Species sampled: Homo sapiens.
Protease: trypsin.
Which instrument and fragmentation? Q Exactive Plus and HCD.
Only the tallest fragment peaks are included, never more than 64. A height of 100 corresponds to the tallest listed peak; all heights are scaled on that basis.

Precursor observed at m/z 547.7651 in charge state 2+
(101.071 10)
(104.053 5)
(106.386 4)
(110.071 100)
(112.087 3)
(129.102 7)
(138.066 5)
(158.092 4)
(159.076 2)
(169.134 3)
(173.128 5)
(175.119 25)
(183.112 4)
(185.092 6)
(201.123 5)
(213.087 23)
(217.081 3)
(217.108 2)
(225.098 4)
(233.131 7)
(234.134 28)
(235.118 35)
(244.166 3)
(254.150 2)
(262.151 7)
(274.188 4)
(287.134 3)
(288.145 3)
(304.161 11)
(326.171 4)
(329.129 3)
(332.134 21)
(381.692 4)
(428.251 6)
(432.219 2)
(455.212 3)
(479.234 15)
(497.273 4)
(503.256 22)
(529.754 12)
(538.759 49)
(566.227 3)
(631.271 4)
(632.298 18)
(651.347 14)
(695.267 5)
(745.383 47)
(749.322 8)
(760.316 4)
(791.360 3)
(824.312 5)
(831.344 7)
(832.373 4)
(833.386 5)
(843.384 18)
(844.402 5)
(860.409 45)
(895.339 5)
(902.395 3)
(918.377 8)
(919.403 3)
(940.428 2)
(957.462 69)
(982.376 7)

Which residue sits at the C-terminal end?
R = arginine.

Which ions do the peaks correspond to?
ion	m/z
y1	175.119
y2	304.161
y3	432.219
y4	503.256
y5	632.298
y6	745.383
y7	860.409
y8	957.462
y8²⁺	479.234
b2	235.118
b7	791.360
y1-NH3	158.092
y2-NH3	287.134
y7-NH3	843.384
y8-NH3	940.428
b2-H2O	217.108
b3-H2O	332.134
b8-H2O	902.395
p-H2O²⁺	538.759
PD-CO internal	185.092
PD internal	213.087
PDI internal	326.171
PDIE internal	455.212
immonium Q	101.071
immonium H	110.071
immonium R-NH3	112.087

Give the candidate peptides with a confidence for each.
HPDIEAQER
Probability correct: 99%
Alternatives: none in contention

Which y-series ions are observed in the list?
y1, y2, y3, y4, y5, y6, y7 and y8.

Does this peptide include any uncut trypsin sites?
No missed cleavages.

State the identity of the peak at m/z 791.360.
The peak at m/z 791.360 is assigned to b7, which represents the first 7 residues (HPDIEAQ), charge 1+.

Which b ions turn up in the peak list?
b2 and b7.